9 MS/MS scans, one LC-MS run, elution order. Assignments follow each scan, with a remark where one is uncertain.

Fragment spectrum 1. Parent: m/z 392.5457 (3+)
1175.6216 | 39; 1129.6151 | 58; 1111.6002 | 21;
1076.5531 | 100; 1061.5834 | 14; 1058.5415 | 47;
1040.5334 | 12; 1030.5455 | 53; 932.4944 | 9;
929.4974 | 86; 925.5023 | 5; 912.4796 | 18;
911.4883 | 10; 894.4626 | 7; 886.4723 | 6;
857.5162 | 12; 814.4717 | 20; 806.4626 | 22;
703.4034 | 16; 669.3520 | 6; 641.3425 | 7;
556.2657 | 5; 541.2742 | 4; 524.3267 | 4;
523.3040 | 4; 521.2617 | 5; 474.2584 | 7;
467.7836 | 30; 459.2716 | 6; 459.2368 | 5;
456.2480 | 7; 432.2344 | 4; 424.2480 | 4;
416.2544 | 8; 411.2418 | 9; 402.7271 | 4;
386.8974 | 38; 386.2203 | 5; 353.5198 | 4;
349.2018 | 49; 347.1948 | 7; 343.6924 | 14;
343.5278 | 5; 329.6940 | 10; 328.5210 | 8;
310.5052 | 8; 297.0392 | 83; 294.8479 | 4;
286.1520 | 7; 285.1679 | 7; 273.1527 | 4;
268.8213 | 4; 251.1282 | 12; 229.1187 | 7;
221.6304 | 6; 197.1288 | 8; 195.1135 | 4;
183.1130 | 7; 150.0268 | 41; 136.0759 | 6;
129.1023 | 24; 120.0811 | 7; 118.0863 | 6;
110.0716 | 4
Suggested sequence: RERMLKDEV (fairly confident)
Mods: none | Calculated mass: 1174.6128 Da | Species: Homo sapiens | Order taken from the database: R1-E2, M4-L5
Marked peaks: {"y1": 118.0863, "b3^2+": 221.6304, "y2-H2O": 229.1187, "b2": 286.1520, "b5^2+": 343.6924, "b7-H2O^2+": 456.2480, "b8-NH3^2+": 521.2617, "b4-NH3": 556.2657, "b5-NH3": 669.3520, "b6": 814.4717, "b7-H2O": 911.4883, "b7-NH3": 912.4796, "b7": 929.4974, "a8": 1030.5455, "b8-H2O": 1040.5334, "b8": 1058.5415, "parent": 1175.6216}

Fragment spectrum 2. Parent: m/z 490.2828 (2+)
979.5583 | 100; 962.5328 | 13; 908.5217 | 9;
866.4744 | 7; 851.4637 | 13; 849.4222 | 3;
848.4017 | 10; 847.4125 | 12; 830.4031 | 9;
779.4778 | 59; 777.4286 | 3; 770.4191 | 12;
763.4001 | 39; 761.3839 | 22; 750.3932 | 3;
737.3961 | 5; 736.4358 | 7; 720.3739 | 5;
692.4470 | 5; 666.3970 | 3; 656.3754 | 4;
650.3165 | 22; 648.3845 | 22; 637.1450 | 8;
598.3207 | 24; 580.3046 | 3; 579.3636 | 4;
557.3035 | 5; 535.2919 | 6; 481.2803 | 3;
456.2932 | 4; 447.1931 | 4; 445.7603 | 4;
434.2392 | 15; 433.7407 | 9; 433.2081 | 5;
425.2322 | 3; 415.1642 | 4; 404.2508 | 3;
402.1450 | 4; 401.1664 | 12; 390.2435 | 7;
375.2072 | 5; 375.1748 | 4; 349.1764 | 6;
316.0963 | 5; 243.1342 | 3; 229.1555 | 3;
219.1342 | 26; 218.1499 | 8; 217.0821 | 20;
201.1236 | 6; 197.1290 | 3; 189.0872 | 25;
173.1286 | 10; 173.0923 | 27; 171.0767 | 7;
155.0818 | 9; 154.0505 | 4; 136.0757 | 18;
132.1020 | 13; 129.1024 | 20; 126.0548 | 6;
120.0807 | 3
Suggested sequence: AESLRYKL (confident)
Mods: none | Calculated mass: 978.5498 Da | Species: Homo sapiens | Order taken from the database: none
Marked peaks: {"y1": 132.1020, "Y immonium": 136.0757, "a2": 173.0923, "y6^2+": 390.2435, "y7-H2O^2+": 445.7603, "parent-H2O^2+": 481.2803, "b5": 557.3035, "y4": 579.3636, "y5": 692.4470, "b6": 720.3739, "y6": 779.4778, "y7": 908.5217, "parent": 979.5583}

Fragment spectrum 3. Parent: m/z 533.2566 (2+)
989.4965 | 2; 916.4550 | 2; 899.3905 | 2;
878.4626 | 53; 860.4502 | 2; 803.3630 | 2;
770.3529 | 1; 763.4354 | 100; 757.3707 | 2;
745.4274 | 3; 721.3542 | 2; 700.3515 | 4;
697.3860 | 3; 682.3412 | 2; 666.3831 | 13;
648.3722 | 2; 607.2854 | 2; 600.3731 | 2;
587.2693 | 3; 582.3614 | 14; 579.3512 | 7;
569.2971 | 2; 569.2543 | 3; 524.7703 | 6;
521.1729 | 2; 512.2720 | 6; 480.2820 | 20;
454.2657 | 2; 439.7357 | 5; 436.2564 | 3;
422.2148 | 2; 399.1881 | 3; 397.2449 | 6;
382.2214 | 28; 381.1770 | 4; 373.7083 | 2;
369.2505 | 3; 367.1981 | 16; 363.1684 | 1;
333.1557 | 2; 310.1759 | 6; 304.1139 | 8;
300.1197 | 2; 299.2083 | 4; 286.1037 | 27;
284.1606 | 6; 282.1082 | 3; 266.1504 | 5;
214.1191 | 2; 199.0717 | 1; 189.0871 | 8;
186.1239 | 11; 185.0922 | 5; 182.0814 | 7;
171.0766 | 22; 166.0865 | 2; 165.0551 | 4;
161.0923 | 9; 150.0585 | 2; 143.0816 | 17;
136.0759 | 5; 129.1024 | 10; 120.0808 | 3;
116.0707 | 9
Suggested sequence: unknown
Part of the spectrum fits: STDPSVLGKY, charge 2, m/z 533.78; its peaks: y1 182.0814, b2 189.0871, b3 304.1139, y2 310.1759, y3 367.1981, y4 480.2820, y5 579.3512, b6 587.2693, y6 666.3831, b7 700.3515, b8 757.3707, y7 763.4354, y8 878.4626

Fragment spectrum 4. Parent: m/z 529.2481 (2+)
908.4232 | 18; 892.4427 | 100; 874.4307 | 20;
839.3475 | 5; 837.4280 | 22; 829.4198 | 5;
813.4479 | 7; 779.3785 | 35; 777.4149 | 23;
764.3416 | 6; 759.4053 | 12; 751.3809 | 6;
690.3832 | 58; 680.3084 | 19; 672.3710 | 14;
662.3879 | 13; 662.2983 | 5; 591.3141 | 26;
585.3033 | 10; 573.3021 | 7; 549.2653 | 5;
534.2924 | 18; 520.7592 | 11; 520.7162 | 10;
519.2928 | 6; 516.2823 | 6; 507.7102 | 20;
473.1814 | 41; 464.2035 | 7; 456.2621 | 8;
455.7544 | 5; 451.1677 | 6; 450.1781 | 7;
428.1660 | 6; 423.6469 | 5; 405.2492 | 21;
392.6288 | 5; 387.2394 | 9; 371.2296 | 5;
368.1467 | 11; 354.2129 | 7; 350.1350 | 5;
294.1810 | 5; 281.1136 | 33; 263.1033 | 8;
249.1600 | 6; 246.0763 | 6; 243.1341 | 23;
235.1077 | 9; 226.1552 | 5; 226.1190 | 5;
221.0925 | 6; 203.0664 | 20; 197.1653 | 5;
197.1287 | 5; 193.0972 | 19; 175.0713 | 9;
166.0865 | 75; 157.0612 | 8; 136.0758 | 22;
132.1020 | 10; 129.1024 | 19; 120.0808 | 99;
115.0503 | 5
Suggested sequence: unidentified
Part of the spectrum fits: KYIEGVSDF, charge 2, m/z 529.26; its peaks: y1 166.0865, y2 281.1136, y3 368.1467, b3 405.2492, b4 534.2924, b5 591.3141, b6 690.3832, b7 777.4149, b8 892.4427

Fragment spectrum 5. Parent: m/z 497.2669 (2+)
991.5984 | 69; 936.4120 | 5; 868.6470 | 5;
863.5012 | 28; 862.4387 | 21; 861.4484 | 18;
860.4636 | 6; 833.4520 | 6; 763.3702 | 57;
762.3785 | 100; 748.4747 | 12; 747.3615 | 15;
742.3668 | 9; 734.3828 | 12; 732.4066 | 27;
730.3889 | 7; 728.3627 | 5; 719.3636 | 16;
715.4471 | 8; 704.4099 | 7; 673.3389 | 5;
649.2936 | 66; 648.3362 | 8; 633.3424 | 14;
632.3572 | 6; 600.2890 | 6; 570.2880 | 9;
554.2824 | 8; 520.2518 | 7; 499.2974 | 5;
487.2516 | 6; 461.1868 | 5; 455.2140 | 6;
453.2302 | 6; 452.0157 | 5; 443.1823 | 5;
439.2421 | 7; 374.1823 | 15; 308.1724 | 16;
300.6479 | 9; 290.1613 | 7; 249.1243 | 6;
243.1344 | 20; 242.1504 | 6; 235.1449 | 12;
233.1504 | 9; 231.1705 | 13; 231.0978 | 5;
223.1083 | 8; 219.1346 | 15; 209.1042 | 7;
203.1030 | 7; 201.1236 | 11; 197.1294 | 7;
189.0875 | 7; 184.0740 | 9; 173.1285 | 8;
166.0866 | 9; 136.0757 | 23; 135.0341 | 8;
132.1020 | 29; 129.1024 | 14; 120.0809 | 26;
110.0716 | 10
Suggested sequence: not identified

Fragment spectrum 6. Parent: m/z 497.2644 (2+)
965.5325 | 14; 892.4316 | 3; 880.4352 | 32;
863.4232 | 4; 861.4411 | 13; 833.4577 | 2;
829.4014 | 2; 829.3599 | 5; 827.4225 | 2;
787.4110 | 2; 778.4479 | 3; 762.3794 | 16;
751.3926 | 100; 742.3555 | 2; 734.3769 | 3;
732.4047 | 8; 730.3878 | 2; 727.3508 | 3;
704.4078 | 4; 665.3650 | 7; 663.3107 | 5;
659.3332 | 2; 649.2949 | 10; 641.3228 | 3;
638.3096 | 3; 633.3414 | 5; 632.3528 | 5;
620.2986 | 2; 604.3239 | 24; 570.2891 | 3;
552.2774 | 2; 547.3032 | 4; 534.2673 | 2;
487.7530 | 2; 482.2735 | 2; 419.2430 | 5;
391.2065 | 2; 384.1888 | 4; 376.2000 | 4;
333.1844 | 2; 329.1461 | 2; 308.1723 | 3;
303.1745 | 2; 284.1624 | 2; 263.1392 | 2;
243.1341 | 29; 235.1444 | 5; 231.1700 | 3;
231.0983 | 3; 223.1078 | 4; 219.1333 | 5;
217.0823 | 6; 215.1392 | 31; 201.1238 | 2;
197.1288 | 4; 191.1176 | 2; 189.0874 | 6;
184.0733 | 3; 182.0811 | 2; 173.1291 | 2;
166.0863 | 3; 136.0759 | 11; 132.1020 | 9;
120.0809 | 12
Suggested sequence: IEFGQRML (confident)
Mods: none | Calculated mass: 992.5113 Da | Species: Homo sapiens | Order taken from the database: none
Marked peaks: {"F immonium": 120.0809, "y1": 132.1020, "a2": 215.1392, "b2": 243.1341, "y2": 263.1392, "y6^2+": 376.2000, "y3": 419.2430, "y4": 547.3032, "y5": 604.3239, "y6": 751.3926, "y7": 880.4352}

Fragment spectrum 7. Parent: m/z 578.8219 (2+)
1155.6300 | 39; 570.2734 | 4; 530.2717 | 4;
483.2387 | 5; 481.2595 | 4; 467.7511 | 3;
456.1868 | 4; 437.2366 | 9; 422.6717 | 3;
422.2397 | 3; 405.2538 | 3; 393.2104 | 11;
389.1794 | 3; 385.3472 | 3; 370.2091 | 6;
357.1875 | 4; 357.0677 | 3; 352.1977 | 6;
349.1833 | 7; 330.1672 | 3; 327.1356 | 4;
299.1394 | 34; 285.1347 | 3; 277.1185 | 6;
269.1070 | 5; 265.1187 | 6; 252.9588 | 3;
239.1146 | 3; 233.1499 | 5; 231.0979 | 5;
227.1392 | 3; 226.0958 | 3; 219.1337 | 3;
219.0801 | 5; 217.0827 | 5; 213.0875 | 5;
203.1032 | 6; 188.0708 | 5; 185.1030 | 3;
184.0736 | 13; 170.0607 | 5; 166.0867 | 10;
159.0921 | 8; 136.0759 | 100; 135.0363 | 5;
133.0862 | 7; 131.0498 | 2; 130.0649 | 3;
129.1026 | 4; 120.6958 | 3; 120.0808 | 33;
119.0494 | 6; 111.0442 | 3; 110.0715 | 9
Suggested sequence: no reliable match

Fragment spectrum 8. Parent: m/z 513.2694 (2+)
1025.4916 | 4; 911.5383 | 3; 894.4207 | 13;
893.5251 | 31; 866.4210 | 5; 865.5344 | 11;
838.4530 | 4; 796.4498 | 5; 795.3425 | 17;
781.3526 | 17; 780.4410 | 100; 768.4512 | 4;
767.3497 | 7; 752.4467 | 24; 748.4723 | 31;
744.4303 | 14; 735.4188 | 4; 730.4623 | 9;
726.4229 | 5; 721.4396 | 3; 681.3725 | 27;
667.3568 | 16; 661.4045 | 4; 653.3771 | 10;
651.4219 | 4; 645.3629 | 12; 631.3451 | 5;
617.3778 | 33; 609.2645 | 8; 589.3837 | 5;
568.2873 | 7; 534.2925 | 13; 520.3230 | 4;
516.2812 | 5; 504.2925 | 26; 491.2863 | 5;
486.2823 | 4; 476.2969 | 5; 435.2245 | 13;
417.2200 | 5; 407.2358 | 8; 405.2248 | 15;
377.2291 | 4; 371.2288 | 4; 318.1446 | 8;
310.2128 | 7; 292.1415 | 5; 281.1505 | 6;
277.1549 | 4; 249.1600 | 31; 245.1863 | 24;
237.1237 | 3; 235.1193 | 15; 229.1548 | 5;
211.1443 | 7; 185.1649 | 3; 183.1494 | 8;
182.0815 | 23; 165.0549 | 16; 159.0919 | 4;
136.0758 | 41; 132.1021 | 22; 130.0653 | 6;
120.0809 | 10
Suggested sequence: unassigned
Part of the spectrum fits: IYPHGLVLL, charge 2, m/z 512.81; its peaks: y1 132.1021, y2 245.1863, b2 277.1549, b5 568.2873, y6 651.4219, b6 681.3725, y7 748.4723, b7 780.4410, b8 893.5251, y8 911.5383

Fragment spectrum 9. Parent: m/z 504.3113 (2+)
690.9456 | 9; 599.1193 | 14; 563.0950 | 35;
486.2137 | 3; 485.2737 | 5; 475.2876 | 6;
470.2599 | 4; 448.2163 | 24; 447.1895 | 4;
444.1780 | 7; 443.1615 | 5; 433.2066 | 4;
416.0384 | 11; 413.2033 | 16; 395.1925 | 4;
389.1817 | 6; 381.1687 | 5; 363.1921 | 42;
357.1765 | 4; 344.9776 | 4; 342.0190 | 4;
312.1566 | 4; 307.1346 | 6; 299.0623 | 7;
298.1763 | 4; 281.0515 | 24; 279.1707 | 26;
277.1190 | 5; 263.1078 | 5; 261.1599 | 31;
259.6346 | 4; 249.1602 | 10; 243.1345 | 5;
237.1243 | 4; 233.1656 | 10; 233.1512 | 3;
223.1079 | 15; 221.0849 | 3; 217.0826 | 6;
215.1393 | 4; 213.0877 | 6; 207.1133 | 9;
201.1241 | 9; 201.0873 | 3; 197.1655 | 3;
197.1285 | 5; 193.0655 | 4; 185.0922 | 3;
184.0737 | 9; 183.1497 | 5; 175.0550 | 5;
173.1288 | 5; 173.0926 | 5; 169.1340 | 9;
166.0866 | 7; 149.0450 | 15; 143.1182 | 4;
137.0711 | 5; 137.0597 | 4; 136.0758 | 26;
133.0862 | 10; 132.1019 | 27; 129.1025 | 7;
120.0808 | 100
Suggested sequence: unknown

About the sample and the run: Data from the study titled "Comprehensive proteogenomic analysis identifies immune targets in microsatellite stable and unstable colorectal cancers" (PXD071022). Origin (species): Homo sapiens. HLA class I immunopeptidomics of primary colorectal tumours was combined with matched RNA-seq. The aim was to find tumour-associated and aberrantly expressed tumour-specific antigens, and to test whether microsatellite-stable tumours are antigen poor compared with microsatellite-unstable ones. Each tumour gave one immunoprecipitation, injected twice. Sample conditions: material: primary tumor tissue (large intestine); clinical group: colorectal adenocarcinoma; extract: HLA class I peptides (W6/32 immunoprecipitation). There was no protease digestion in this experiment. Instrument of acquisition: Orbitrap Ascend.